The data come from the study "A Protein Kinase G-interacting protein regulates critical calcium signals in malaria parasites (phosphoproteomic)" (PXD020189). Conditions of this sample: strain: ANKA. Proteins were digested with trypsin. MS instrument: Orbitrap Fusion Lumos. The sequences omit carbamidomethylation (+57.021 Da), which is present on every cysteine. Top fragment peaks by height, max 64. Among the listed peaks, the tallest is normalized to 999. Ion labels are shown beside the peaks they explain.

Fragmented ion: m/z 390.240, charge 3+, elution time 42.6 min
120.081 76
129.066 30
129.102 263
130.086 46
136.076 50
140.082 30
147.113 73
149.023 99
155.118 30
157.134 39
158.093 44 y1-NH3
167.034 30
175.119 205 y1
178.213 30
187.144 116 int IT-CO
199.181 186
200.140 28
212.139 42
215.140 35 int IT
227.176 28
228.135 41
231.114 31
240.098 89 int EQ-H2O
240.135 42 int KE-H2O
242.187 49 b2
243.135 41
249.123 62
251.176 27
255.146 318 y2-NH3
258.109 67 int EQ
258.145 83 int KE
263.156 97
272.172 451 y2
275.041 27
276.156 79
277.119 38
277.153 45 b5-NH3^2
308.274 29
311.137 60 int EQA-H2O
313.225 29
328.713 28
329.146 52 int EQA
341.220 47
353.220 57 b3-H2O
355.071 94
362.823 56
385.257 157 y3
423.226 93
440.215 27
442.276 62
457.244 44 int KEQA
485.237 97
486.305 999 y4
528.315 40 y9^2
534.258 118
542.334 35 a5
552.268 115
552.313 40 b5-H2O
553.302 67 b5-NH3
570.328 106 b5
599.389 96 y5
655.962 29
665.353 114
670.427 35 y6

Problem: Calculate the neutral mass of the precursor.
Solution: M = (m/z − 1.00728) × 3 = 1167.698 Da.

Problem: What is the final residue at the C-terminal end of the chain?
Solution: Arginine, i.e. R.

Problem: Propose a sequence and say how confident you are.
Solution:
1) LKEQAITLPR	confident

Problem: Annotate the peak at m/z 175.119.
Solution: m/z 175.119 is assigned as y1, that is, the last residue (R), charge 1+.